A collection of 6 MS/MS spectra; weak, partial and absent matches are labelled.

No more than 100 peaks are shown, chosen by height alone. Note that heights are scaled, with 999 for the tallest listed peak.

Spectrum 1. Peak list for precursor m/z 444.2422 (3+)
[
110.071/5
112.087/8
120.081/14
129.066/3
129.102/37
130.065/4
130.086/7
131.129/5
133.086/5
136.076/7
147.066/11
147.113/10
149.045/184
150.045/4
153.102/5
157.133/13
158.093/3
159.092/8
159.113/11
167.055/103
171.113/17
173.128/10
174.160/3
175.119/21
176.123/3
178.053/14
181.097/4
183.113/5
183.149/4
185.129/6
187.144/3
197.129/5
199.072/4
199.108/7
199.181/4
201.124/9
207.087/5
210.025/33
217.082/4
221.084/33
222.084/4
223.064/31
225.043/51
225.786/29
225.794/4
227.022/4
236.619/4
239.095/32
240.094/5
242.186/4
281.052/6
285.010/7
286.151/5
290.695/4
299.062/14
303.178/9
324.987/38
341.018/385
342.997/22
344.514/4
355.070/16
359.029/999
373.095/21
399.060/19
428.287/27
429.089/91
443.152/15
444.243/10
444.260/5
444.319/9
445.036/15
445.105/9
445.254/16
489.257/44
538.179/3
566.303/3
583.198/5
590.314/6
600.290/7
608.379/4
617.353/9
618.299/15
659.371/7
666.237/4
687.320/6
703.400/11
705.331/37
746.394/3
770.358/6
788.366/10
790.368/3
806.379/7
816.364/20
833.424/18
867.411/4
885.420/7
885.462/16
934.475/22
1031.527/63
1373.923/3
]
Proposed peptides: {"KLSVPTSEWQR": "strong"}
Mass error: +0.5 ppm
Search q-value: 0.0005
Ion assignments:
| m/z | ion |
|---|---|
| 175.12 | y1 |
| 303.18 | y2 |
| 489.26 | y3 |
| 618.30 | y4 |
| 705.33 | y5 |
| 806.38 | y6 |
| 242.19 | b2 |
| 428.29 | b4 |
| 158.09 | y1-NH3 |
| 286.15 | y2-NH3 |
| 236.62 | y3-NH3^2+ |
| 600.29 | y4-H2O |
| 687.32 | y5-H2O |
| 788.37 | y6-H2O |
| 885.42 | y7-H2O |
| 608.38 | b6-H2O |
| 444.24 | precursor^3+ |
| 112.09 | immonium R-NH3 |
| 159.09 | immonium W |
| 176.12 | y1 isotope |

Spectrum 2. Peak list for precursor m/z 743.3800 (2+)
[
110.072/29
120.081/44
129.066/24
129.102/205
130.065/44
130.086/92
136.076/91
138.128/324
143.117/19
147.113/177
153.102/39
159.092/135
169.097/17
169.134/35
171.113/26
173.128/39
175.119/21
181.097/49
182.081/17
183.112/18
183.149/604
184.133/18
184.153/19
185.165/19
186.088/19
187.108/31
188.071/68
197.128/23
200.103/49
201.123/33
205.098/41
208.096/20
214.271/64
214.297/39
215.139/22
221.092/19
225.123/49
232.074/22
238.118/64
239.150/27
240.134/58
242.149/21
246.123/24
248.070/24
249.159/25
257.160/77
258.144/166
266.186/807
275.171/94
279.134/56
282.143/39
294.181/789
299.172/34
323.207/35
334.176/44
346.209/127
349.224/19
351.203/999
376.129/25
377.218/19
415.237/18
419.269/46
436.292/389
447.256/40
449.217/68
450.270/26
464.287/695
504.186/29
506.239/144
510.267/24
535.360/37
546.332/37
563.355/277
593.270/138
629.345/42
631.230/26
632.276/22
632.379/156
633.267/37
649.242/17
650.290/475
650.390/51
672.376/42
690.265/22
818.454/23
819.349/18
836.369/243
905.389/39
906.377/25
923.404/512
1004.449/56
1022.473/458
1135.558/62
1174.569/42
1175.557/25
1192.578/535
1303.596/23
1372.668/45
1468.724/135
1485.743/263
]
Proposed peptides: {"(+26.02)-GLPGLAGDLGEFGEK": "very weak"}
Ion assignments:
| m/z | ion |
|---|---|
| 147.11 | y1 |
| 1022.47 | y10 |
| 1135.56 | y11 |
| 1192.58 | y12 |
| 197.13 | b2 |
| 294.18 | b3 |
| 351.20 | b4 |
| 464.29 | b5 |
| 129.10 | y1-H2O |
| 130.09 | y1-NH3 |
| 258.14 | y2-H2O |
| 1174.57 | y12-H2O |
| 1175.56 | y12-NH3 |
| 169.13 | a2 |
| 266.19 | a3 |
| 323.21 | a4 |
| 436.29 | a5 |
| 129.07 | int AG |
| 143.12 | int GL-CO |
| 171.11 | int GL |
| 205.10 | int FG |
| 242.15 | int GLA |
| 299.17 | int GLAG |
| 120.08 | immonium F |

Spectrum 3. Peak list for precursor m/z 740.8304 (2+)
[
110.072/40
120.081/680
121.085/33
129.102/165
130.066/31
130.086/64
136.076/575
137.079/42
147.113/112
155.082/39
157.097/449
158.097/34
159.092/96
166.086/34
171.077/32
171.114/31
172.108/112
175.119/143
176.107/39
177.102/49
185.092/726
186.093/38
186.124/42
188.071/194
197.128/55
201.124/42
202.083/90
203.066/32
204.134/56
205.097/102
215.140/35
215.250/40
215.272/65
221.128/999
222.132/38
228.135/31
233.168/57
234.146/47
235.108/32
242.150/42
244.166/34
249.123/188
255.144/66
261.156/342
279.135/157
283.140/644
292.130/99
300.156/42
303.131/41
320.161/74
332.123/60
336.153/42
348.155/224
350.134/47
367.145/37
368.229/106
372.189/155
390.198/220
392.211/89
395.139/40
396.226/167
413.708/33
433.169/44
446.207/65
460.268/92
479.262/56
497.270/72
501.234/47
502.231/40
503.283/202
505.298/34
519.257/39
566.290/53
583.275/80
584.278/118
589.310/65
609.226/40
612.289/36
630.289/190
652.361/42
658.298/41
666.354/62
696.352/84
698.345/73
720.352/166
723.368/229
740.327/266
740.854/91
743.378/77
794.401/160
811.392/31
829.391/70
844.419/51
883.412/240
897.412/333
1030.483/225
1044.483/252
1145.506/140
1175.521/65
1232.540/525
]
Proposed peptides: {"TFSDFYMEWVR": "very strong"}
Mass error: -2.1 ppm
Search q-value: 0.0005
Ion assignments:
| m/z | ion |
|---|---|
| 175.12 | y1 |
| 460.27 | y3 |
| 589.31 | y4 |
| 720.35 | y5 |
| 883.41 | y6 |
| 1030.48 | y7 |
| 1145.51 | y8 |
| 1232.54 | y9 |
| 249.12 | b2 |
| 336.15 | b3 |
| 433.17 | b4-H2O |
| 221.13 | a2 |
| 332.12 | int FSD-H2O |
| 350.13 | int FSD |
| 120.08 | immonium F |
| 136.08 | immonium Y |
| 159.09 | immonium W |
| 121.09 | immonium F isotope |
| 137.08 | immonium Y isotope |
| 222.13 | a2 isotope |

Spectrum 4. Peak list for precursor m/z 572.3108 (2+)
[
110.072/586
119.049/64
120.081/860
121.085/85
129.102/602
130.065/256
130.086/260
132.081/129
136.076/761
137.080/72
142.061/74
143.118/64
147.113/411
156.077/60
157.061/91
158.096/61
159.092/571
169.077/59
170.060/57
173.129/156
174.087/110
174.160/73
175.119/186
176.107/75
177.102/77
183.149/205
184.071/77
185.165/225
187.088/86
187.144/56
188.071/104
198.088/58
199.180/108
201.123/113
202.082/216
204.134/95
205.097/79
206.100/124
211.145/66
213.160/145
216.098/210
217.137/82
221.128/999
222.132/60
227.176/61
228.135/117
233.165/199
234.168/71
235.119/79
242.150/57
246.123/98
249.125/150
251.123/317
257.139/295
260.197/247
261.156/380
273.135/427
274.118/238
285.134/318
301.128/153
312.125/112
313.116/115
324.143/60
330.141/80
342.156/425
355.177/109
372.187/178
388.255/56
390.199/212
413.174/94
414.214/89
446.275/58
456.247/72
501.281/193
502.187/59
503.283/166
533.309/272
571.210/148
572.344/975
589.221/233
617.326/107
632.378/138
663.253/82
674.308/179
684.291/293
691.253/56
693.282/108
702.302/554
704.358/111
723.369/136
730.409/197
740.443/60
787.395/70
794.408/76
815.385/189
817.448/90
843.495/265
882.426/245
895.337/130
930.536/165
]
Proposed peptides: {"NWLLNDLQK": "strong"}
Mass error: -1.2 ppm
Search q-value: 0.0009
Ion assignments:
| m/z | ion |
|---|---|
| 147.11 | y1 |
| 388.26 | y3 |
| 503.28 | y4 |
| 617.33 | y5 |
| 730.41 | y6 |
| 843.50 | y7 |
| 301.13 | b2 |
| 414.21 | b3 |
| 129.10 | y1-H2O |
| 130.09 | y1-NH3 |
| 273.14 | a2 |
| 159.09 | immonium W |

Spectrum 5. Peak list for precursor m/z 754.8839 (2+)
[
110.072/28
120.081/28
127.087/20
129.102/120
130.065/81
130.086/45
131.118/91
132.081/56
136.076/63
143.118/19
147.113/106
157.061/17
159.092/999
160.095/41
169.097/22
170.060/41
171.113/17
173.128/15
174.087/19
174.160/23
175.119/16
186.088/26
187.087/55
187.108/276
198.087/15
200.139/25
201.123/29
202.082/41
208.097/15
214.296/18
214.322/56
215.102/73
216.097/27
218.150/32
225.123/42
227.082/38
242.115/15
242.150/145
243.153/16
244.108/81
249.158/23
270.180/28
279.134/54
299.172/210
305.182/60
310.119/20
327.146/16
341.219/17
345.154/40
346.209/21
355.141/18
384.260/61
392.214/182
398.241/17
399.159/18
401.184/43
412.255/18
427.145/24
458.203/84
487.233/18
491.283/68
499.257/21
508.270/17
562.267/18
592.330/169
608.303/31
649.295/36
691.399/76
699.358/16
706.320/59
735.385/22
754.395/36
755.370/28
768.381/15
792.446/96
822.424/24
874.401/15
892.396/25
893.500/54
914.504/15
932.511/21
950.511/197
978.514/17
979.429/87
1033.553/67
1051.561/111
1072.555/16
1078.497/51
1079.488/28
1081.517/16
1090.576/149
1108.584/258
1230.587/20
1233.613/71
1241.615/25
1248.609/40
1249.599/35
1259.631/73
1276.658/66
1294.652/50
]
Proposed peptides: {"DVWGTGTTVTVSSAK": "very strong"}
Mass error: +0.9 ppm
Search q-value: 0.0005
Ion assignments:
| m/z | ion |
|---|---|
| 147.11 | y1 |
| 218.15 | y2 |
| 305.18 | y3 |
| 392.21 | y4 |
| 491.28 | y5 |
| 592.33 | y6 |
| 691.40 | y7 |
| 792.45 | y8 |
| 893.50 | y9 |
| 950.51 | y10 |
| 1051.56 | y11 |
| 1108.58 | y12 |
| 1294.65 | y13 |
| 215.10 | b2 |
| 401.18 | b3 |
| 458.20 | b4 |
| 129.10 | y1-H2O |
| 130.09 | y1-NH3 |
| 200.14 | y2-H2O |
| 201.12 | y2-NH3 |
| 932.51 | y10-H2O |
| 1033.55 | y11-H2O |
| 1090.58 | y12-H2O |
| 1276.66 | y13-H2O |
| 187.11 | a2 |
| 198.09 | int GTG-H2O |
| 216.10 | int GTG |
| 244.11 | int WG |
| 327.15 | int WGT-H2O |
| 345.15 | int WGT |
| 159.09 | immonium W |
| 160.10 | immonium W isotope |

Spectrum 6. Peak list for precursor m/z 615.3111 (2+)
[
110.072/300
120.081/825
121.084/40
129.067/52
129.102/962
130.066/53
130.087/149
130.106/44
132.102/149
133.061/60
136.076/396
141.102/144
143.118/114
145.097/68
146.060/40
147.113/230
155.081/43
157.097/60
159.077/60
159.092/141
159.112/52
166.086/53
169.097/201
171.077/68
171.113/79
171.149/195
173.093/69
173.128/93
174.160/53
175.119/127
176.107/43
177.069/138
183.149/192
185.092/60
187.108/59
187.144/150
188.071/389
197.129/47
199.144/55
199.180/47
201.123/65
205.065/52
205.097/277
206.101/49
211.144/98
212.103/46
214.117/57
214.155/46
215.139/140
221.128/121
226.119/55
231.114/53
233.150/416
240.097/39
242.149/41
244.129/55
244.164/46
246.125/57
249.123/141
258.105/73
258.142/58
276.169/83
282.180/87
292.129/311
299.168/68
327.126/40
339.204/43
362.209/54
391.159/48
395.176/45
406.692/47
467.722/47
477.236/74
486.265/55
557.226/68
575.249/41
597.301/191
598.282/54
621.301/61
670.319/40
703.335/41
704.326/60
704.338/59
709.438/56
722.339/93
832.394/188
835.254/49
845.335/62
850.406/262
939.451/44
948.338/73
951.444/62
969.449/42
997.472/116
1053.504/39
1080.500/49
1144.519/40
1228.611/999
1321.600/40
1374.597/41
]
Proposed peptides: {"FKGSGSGTQFTL": "very strong"}
Mass error: -0.9 ppm
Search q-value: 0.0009
Ion assignments:
| m/z | ion |
|---|---|
| 132.10 | y1 |
| 233.15 | y2 |
| 276.17 | b2 |
| 477.24 | b5 |
| 621.30 | b7 |
| 722.34 | b8 |
| 850.41 | b9 |
| 997.47 | b10 |
| 215.14 | y2-H2O |
| 362.21 | y3-H2O |
| 704.34 | b8-H2O |
| 832.39 | b9-H2O |
| 1080.50 | b11-H2O |
| 120.08 | immonium F |
| 121.08 | immonium F isotope |

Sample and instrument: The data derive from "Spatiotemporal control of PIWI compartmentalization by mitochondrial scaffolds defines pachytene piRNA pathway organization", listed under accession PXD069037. The sample was prepared from Mus musculus. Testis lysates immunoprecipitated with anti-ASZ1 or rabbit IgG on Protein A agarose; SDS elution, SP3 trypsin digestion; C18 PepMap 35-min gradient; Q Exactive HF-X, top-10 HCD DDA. The protease used was trypsin. Where isotope peaks gave a fragment's charge, it was converted to its singly charged m/z.